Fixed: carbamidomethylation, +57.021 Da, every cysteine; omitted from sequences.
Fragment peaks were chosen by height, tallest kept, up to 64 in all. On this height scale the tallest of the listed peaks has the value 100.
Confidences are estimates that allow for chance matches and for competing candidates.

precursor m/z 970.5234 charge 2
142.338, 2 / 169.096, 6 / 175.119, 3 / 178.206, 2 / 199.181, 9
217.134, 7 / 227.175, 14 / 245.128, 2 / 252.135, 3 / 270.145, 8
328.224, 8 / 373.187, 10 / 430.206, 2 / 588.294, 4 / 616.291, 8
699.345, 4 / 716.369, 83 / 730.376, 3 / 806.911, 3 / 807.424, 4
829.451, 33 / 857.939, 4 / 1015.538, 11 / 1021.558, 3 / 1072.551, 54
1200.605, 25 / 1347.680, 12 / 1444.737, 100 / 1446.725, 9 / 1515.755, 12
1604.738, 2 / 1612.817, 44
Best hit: ILTPAPFQGWLPSGTQAR
Conf.: high
PTMs: none; Elemental formula: C90H138N24O24; Calculated mass: 1939.0316 Da; Error: +0.3 ppm; Intensity explained: 93%; Backbone bonds with an ion: 11 of 17; Precursor neutral mass: 1939.032 Da; Order not shown by the fragments: P12-A17
Peaks accounted for:
| m/z | ion |
|---|---|
| 1444.74 | y13 |
| 716.37 | y7 |
| 1072.55 | y10 |
| 1612.82 | y15 |
| 829.45 | y8 |
| 1200.61 | y11 |
| 227.18 | b2 |
| 1347.68 | y12 |
| 1515.76 | y14 |
| 1015.54 | y9 |
| 373.19 | internal-PFQ |
| 199.18 | a2 |
| 616.29 | internal-PFQGW |
| 270.15 | internal-TPA |
| 328.22 | b3 |
| 217.13 | internal-PF-CO |
| 169.10 | internal-PA |
| 699.35 | y7-NH3 |
| 175.12 | y1 |
| 806.91 | y15++ |
| 252.14 | internal-TPA-H2O |
| 430.21 | internal-PFQG |
| 245.13 | internal-PF |

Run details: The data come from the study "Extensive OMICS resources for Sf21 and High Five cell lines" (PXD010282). Organisms in this study: Spodoptera frugiperda and Trichoplusia ni. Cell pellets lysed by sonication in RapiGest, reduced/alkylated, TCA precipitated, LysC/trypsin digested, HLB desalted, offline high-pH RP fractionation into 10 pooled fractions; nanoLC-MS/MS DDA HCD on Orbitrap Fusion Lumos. Conditions of this sample: strain: High Five; material: cells; extract: tryptic peptides, high pH reversed-phase prefractionated; method: MaxQuant Andromeda peak list, HCD FTMS. Digestion of the proteins employed trypsin. Charge deconvolution was applied to those fragments whose charge was readable.